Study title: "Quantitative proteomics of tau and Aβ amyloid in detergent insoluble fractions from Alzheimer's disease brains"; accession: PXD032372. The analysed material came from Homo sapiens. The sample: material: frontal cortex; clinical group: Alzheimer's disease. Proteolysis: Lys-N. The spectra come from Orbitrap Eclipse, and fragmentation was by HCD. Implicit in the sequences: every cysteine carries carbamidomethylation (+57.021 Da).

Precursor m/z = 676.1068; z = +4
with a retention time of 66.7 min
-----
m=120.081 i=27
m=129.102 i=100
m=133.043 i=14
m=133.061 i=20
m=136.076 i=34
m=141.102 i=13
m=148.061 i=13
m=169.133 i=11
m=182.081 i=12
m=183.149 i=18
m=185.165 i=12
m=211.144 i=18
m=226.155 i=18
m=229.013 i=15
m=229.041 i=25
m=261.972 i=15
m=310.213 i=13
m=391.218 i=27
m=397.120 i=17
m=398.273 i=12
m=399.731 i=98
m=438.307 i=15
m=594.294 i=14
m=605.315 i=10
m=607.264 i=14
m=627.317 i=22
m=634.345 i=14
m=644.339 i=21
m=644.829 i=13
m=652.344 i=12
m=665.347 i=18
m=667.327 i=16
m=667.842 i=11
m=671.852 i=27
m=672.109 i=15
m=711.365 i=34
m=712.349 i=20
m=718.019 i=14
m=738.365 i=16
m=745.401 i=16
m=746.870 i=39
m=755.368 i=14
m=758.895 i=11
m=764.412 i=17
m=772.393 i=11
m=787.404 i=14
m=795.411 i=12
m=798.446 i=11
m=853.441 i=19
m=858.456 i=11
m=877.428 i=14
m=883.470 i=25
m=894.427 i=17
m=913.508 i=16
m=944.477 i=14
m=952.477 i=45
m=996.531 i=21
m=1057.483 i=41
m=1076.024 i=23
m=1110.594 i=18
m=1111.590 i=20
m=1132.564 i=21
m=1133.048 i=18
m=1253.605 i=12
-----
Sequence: KPLVLCGDLNVAHEEIDLRNPKGN (0.99)
Mods: only the fixed ones | Formula: C116H193N35O37S | Error: -1.3 ppm | Cleavages seen: 12 of 23 | Taxon: Homo sapiens | Order taken from the database: L3-V4, C6-D8, H13-D17, L18-P21, K22-G23
Fragment annotation: 133.043 imm(C(cam)) | 133.061 y1+ | 211.144 b4-NH3++ | 226.155 b2+ | 310.213 internal-PLV | 391.218 y7-NH3++ | 399.731 y7++ | 438.307 b4+ | 671.852 precursor-NH3++++ | 711.365 y12++ | 738.365 y13-NH3++ | 746.870 y13++ | 755.368 y20+++ | 787.404 y14-H2O++ | 795.411 b21+++ | 798.446 y7+ | 853.441 y15++ | 858.456 y23+++ | 883.470 b8+ | 952.477 b17++ | 1076.024 y19++ | 1110.594 b10+ | 1111.590 b10+ 13C | 1132.564 y20++